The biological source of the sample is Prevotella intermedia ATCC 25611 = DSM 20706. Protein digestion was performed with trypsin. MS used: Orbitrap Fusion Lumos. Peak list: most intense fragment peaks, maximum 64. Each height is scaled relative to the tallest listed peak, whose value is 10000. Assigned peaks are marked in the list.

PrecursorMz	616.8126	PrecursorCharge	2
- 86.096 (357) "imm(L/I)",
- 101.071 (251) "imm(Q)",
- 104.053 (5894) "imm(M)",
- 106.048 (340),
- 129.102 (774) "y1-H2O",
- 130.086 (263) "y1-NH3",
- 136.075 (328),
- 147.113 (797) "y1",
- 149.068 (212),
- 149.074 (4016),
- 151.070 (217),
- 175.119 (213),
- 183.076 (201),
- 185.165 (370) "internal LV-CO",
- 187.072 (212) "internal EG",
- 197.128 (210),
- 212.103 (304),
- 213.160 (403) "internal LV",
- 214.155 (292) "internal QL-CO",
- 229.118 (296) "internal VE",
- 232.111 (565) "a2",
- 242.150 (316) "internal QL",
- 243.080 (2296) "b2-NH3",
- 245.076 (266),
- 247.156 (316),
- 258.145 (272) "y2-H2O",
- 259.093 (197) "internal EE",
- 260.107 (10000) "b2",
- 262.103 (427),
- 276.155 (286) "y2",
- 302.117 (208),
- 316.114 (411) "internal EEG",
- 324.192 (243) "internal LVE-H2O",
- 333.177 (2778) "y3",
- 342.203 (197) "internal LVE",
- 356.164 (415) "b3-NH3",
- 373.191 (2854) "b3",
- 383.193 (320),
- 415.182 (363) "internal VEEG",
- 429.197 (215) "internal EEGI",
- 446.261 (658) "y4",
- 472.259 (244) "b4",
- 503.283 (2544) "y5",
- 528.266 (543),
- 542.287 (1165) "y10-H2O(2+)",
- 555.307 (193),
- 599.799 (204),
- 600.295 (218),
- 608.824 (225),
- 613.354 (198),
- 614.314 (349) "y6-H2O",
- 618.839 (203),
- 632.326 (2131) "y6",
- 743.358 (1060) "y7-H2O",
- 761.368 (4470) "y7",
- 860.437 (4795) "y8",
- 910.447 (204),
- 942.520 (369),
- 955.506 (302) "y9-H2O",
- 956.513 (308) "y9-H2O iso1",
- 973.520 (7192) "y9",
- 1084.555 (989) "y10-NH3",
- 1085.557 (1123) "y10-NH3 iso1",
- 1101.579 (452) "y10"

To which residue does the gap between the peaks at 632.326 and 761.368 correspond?
Gap 129.042: glutamate (E), residue mass 129.043.

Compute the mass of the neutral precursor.
Neutral mass: 1231.611 Da; formula: (m/z − 1.00728) × 2.

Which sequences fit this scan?
MQLVEEGIGEK
Reliability: very high

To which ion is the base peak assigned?
The signal at m/z 260.107 corresponds to b2, namely the first 2 residues (MQ), charge 1+.

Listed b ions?
b2, b3 and b4.

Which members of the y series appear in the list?
y1, y2, y3, y4, y5, y6, y7, y8, y9 and y10.